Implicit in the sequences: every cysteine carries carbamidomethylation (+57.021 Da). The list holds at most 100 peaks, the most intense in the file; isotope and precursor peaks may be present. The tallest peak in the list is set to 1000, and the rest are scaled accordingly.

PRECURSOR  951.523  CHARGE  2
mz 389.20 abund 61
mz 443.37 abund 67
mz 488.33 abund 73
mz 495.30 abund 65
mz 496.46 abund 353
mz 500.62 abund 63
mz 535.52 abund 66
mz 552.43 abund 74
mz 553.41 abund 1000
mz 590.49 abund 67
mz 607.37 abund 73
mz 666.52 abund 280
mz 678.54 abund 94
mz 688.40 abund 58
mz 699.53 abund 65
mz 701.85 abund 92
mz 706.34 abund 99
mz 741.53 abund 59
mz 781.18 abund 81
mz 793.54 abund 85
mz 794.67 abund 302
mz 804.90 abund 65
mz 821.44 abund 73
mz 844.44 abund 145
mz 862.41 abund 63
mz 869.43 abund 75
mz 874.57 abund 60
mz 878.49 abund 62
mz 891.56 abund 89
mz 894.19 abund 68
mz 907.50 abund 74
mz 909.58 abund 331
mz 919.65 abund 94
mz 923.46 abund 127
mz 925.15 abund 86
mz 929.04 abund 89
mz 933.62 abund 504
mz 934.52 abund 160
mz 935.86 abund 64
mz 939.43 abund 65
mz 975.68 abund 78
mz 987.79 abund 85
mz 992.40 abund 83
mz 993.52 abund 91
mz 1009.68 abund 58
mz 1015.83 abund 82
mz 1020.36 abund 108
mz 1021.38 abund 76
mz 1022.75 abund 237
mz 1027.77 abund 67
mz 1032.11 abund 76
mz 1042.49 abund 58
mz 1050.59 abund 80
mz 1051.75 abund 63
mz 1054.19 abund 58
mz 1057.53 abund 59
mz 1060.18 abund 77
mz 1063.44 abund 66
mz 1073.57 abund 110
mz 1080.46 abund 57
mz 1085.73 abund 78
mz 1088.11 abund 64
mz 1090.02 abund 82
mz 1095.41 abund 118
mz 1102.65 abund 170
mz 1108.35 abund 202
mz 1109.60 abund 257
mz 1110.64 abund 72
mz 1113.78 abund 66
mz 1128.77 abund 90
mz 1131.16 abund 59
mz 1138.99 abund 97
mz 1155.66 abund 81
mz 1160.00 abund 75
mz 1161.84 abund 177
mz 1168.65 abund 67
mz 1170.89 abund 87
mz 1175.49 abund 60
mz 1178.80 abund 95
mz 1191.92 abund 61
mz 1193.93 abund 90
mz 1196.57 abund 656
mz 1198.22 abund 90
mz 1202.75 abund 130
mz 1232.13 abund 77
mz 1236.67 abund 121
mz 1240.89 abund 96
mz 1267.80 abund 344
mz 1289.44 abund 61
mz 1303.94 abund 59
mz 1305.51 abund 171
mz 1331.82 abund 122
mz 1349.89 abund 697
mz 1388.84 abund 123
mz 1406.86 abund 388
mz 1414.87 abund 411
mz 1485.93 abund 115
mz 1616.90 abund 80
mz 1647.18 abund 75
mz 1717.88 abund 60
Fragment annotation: 488.33 [b5+], 496.46 [y4+], 535.52 [y5-H2O+], 553.41 [y5+], 607.37 [a6+], 666.52 [y6+], 678.54 [a7+], 688.40 [b7-H2O+], 706.34 [b7+], 793.54 [b8+], 794.67 [y7+], 862.41 [b9-H2O+], 891.56 [y8-H2O+], 909.58 [y8+], 975.68 [b10-H2O+], 993.52 [b10+], 1022.75 [y9+], 1109.60 [y10+], 1110.64 [y10+ isotope], 1178.80 [y11-H2O+], 1196.57 [y11+], 1236.67 [b12+], 1267.80 [y12+], 1331.82 [b13-H2O+], 1349.89 [b13+], 1388.84 [b14-H2O+], 1406.86 [b14+], 1414.87 [y13+], 1485.93 [y14+], 1616.90 [b16+], 1717.88 [b17+]
Likeliest peptide: FGLVAFASSLDQIGPLTR(+10.01) (confident)
Modified residues: a heavy SILAC label on R18; Matched intensity: 53%; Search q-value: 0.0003; From protein: Glutamyl-tRNA(Gln) amidotransferase subunit A (gatA, A6QIC8); Residues: 201-218

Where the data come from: The sample originates from Staphylococcus aureus subsp. aureus str. Newman. Enzyme used for proteolysis: trypsin. The peptide ions were fragmented by CID. Fragment masses are of low resolution, good to about 0.5 m/z.